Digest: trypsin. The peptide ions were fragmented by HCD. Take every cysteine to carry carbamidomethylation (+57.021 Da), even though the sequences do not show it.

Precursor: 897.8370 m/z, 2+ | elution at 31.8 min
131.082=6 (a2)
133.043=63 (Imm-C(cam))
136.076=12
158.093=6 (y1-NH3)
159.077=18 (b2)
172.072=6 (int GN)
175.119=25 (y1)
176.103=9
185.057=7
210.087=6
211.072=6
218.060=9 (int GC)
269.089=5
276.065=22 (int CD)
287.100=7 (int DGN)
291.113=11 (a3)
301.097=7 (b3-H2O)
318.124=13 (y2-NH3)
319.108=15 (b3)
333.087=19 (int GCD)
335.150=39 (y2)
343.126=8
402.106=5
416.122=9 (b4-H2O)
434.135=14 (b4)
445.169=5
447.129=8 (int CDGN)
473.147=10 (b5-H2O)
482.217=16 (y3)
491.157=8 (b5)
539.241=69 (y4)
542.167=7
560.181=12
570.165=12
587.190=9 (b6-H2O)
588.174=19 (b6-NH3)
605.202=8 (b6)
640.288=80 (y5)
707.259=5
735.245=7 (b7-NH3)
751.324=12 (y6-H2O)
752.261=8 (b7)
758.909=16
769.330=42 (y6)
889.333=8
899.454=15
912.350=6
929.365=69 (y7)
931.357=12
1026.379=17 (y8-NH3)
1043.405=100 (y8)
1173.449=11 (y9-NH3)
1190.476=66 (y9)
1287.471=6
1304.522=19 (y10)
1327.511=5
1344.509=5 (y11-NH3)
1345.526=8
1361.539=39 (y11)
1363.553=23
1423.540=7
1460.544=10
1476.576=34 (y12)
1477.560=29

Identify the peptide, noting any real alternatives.
TGCDGNFNCETGFCR
ID confidence: 99%

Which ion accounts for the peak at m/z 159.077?
The peak at m/z 159.077 is assigned to b2, which represents the first 2 residues (TG), charge 1+.

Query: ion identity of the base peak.
m/z 1043.405 corresponds to y8, i.e. the last 8 residues (NCETGFCR), charge 1+.